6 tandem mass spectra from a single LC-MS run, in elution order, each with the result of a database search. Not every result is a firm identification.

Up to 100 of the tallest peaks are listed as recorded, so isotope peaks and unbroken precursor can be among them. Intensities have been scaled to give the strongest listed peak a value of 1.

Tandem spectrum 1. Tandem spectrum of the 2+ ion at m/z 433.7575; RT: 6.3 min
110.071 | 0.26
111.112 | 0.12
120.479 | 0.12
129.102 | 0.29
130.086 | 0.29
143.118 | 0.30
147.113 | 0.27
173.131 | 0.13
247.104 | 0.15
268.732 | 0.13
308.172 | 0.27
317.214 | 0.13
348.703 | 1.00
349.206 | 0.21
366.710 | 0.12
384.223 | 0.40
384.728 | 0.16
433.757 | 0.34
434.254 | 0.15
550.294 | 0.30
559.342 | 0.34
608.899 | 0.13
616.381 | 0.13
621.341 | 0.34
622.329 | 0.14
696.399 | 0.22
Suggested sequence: VAHLEAVK, very strong
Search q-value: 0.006
Order not shown by the fragments: L4-E5
Fragment assignments: y1 +K = 147.113 | y3 +AV = 317.214 | y5 +LE = 559.342 | y6 +H = 696.399 | y6++ = 348.703 | y7++ +A = 384.223 | b3 +VAH = 308.172 | b5 +LE = 550.294 | b6 +A = 621.341 | y1-H2O = 129.102 | y1-NH3 = 130.086 | a2 = 143.118 | parent++ = 433.757 | imm(H) = 110.071 | y6++ M+1 = 349.206 | y7++ M+1 = 384.728

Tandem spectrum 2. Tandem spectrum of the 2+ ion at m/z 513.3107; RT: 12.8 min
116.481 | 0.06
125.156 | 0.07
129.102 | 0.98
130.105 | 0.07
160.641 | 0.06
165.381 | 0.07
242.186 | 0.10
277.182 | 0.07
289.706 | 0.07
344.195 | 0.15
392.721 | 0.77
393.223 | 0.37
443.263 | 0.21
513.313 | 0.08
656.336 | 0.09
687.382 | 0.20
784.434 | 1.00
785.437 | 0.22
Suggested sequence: LKPPFPAQK, strong
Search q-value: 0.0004
Order not shown by the fragments: L1-K2, P4-F5, P6-K9
Fragment assignments: y4 = 443.263 | y6 +PF = 687.382 | y6++ = 344.195 | y7 +P = 784.434 | y7++ = 392.721 | b2 +LK = 242.186 | y1-H2O = 129.102 | parent++ = 513.313 | y1-H2O M+1 = 130.105 | y7++ M+1 = 393.223 | y7 M+1 = 785.437

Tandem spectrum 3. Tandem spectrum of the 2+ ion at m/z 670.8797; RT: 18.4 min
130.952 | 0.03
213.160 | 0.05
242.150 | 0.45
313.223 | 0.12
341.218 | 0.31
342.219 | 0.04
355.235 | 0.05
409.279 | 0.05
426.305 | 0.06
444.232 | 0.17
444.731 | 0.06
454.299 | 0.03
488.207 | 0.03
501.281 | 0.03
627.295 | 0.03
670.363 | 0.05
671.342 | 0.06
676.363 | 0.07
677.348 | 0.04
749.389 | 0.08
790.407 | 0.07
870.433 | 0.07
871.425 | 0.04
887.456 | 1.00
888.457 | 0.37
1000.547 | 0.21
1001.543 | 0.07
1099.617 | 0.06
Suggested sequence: GAIVLPNGTGNTVK, strong
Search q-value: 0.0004
Order not shown by the fragments: G1-I3, G8-K14
Fragment assignments: y7 = 676.363 | y8 +N = 790.407 | y9 +P = 887.456 | y9++ = 444.232 | y10 +L = 1000.547 | y11 +V = 1099.617 | b3 +GAI = 242.150 | b4 +V = 341.218 | b5 +L = 454.299 | y9-NH3 = 870.433 | a4 = 313.223 | a5 = 426.305 | internal IV = 213.160 | b4 M+1 = 342.219 | y9++ M+1 = 444.731 | y9 M+1 = 888.457 | y10 M+1 = 1001.543

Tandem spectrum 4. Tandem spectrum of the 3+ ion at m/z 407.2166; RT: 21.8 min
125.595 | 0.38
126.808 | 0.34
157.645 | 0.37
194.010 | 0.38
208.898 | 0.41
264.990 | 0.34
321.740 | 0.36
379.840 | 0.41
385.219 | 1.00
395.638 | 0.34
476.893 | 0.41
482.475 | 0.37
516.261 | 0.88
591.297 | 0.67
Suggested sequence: RIDMISDIEK, strong
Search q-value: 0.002
Order not shown by the fragments: R1-D3, S6-K10
Fragment assignments: y5 = 591.297 | b3 +RID = 385.219 | b4 +M = 516.261

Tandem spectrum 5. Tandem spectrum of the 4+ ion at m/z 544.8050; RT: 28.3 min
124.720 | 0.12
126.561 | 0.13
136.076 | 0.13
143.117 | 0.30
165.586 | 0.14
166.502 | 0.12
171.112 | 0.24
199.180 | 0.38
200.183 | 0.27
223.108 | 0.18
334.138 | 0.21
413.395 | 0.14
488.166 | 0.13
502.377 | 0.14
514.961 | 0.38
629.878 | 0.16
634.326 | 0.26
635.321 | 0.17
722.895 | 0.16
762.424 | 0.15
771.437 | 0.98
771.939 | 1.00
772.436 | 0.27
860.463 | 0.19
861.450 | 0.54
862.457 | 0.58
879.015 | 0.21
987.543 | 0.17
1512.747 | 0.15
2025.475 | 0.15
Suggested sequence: VASYTLPDLTKTQKDILNR, weak
Fragment assignments: y8 = 987.543 | y12++ = 722.895 | y13++ +P = 771.437 | b2 +VA = 171.112 | y13-H2O++ = 762.424 | a2 = 143.117 | imm(Y) = 136.076 | y13++ M+1 = 771.939 | y13++ M+2 = 772.436

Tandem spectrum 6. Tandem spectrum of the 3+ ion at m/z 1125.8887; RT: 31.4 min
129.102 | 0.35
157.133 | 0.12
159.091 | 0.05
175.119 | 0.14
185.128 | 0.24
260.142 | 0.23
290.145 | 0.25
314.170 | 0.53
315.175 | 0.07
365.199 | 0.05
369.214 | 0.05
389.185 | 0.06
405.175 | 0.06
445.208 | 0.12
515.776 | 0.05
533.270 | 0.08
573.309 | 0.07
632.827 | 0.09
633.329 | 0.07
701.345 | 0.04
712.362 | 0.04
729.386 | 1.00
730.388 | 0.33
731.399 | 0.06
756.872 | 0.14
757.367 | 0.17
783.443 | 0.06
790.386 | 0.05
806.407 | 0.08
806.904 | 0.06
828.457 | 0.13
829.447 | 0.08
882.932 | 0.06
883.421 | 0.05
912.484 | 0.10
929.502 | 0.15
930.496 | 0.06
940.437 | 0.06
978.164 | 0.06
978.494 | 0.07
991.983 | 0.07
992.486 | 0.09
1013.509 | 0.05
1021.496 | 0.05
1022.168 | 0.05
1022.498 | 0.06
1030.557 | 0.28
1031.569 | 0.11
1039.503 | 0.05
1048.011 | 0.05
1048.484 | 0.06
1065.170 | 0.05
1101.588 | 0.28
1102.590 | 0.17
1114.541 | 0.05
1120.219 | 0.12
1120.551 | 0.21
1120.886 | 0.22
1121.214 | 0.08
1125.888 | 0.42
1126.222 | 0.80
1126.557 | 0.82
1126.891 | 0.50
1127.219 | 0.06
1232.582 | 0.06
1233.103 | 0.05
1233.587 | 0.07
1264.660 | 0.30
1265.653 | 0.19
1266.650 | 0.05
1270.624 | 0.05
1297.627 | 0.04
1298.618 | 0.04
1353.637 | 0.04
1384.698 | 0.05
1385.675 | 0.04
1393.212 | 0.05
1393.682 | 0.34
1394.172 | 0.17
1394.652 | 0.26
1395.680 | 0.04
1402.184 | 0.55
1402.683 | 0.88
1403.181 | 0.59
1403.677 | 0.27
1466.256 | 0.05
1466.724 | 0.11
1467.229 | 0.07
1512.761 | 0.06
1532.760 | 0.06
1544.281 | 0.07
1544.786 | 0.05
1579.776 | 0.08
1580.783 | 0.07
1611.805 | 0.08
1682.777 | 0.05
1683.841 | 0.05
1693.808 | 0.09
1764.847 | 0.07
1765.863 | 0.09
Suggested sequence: ALEMKPLETQENQVANWEYATTVPVKDDR, very strong
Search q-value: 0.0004
Order not shown by the fragments: A1-L2, T9-E11, P24-V25
Fragment assignments: y1 +R = 175.119 | y2 +D = 290.145 | y3 +D = 405.175 | y4 +K = 533.270 | y6 +PV = 729.386 | y6++ = 365.199 | y7 +V = 828.457 | y8 +T = 929.502 | y9 +T = 1030.557 | y9++ = 515.776 | y10 +A = 1101.588 | y11 +Y = 1264.660 | y11++ = 632.827 | y12 +E = 1393.682 | y13 +W = 1579.776 | y13++ = 790.386 | y14 +N = 1693.808 | y15 +A = 1764.847 | y15++ = 882.932 | y21++ = 1232.582 | y23++ +LE = 1353.637 | y24++ +P = 1402.184 | y25++ +K = 1466.256 | y26+++ +M = 1021.496 | b2 +AL = 185.128 | b3 +E = 314.170 | b4 +M = 445.208 | b5 +K = 573.309 | b7 +PL = 783.443 | b8 +E = 912.484 | b11 +TQE = 1270.624 | b12 +N = 1384.698 | b13 +Q = 1512.761 | b13++ = 756.872 | b14 +V = 1611.805 | b14++ = 806.407 | b17++ +ANW = 991.983 | y6-NH3 = 712.362 | y9-NH3 = 1013.509 | b18-NH3++ = 1048.011 | a2 = 157.133 | parent-NH3+++ = 1120.219 | parent+++ = 1125.888 | internal MK = 260.142 | internal EMK = 389.185 | imm(W) = 159.091 | b3 M+1 = 315.175 | y11++ M+1 = 633.329 | y6 M+1 = 730.388 | b14++ M+1 = 806.904 | b17++ M+1 = 992.486 | y9 M+1 = 1031.569 | y10 M+1 = 1102.590 | parent-NH3+++ M+1 = 1120.551 | parent-NH3+++ M+2 = 1120.886 | parent-NH3+++ M+3 = 1121.214 | parent+++ M+1 = 1126.222 | parent+++ M+2 = 1126.557 | parent+++ M+3 = 1126.891 | y11 M+1 = 1265.653 | y11 M+2 = 1266.650 | y24++ M+1 = 1402.683 | y24++ M+2 = 1403.181 | y24++ M+3 = 1403.677 | y13 M+1 = 1580.783 | y15 M+1 = 1765.863

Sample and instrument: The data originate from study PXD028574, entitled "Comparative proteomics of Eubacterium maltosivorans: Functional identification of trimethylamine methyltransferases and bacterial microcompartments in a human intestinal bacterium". Derived from Eubacterium maltosivorans. Eubacterium maltosivorans, a human gut bacterium, was grown on different quaternary amines (carnitine, choline, betaine) and a further condition to identify proteins such as trimethylamine methyltransferases and bacterial microcompartment proteins involved in their degradation. Each condition was done in two biological replicates and analysed by shotgun proteomics. Experimental condition: material: cells; medium: basal medium with 2.5 g/L peptone and 2.5 g/L yeast extract; treatment: betaine; dose: 20 mM; time: late exponential phase. The proteins had been digested by trypsin. Measured on Orbitrap Exploris 480 (HCD).